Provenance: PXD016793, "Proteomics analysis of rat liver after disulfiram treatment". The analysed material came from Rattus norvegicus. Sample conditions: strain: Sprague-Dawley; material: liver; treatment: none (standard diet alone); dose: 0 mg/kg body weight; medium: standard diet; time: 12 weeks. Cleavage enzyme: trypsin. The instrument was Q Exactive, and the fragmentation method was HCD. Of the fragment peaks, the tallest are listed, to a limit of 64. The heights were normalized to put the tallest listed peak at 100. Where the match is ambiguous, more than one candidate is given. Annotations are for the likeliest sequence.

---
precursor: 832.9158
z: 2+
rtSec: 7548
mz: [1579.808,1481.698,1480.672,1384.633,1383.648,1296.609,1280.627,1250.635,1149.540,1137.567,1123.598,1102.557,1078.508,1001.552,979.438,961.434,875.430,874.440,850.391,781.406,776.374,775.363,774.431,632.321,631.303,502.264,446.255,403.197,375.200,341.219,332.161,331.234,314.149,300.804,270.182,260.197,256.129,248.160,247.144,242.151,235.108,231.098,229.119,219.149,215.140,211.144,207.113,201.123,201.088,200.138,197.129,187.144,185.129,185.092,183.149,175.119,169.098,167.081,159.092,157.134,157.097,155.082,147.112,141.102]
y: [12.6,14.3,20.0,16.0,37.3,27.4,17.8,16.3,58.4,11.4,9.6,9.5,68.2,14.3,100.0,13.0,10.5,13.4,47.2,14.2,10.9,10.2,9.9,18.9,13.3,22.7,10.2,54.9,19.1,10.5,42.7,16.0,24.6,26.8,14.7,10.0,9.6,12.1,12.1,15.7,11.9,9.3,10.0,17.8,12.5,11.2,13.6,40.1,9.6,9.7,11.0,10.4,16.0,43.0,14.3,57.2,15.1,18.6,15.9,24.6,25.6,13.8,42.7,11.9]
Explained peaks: 147.112 -> y1 +K, 260.197 -> y2 +L, 331.234 -> y3 +A, 446.255 -> y4 +D, 632.321 -> y5 +E[+57.0215], 850.391 -> y7 +SM, 979.438 -> y8 +E, 1078.508 -> y9 +V, 1149.540 -> y10 +A, 1296.609 -> y11 +F, 1383.648 -> y12 +S, 1480.672 -> y13 +P, 776.374 -> y14^2+ +A, 185.129 -> b2 +IA, 961.434 -> y8-H2O, 157.134 -> a2, 256.129 -> int APS, 314.149 -> int PSF-H2O, 332.161 -> int PSF, 403.197 -> int APSF, 502.264 -> int PSFAV, 631.303 -> int PSFAVE
Candidates, best first:
#1 IAPSFAVESME[+57.0215]DALK (80%)
#2 IAPSFAVESMED[+57.0215]ALK (5%)
The site of the modification is ambiguous.
Taxon: Rattus norvegicus
Observed mass: 1663.817 Da